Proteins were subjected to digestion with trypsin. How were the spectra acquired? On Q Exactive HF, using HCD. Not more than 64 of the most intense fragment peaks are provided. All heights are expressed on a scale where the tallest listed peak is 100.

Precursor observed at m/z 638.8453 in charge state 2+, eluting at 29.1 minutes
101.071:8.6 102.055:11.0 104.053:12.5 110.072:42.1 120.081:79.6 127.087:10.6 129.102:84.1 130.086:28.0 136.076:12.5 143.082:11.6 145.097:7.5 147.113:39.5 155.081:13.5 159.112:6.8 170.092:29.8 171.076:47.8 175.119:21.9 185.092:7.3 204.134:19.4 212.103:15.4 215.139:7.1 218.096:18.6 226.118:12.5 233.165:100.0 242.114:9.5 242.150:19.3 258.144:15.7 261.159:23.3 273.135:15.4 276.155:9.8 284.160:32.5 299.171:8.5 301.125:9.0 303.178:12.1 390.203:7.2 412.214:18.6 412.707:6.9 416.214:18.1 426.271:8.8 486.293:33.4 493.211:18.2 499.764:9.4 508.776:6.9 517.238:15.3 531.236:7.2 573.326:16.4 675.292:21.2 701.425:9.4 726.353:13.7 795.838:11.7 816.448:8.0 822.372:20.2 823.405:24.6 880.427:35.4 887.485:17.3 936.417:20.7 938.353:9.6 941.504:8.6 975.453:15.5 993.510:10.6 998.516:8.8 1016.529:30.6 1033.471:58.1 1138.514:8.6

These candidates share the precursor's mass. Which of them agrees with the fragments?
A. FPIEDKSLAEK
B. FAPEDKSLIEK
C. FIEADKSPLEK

Option C.

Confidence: 99%
What each peak is: [(102.06, "Imm-E"), (120.08, "Imm-F"), (129.10, "y1-H2O+"), (130.09, "y1-NH3+"), (147.11, "y1+"), (233.17, "a2+"), (258.14, "y2-H2O+"), (261.16, "b2+"), (276.16, "y2+"), (390.20, "b3+"), (426.27, "KSPL internal"), (486.29, "y4+"), (499.76, "y9-H2O++"), (573.33, "y5+"), (701.43, "y6+"), (816.45, "y7+"), (887.49, "y8+"), (998.52, "y9-H2O+"), (1016.53, "y9+")]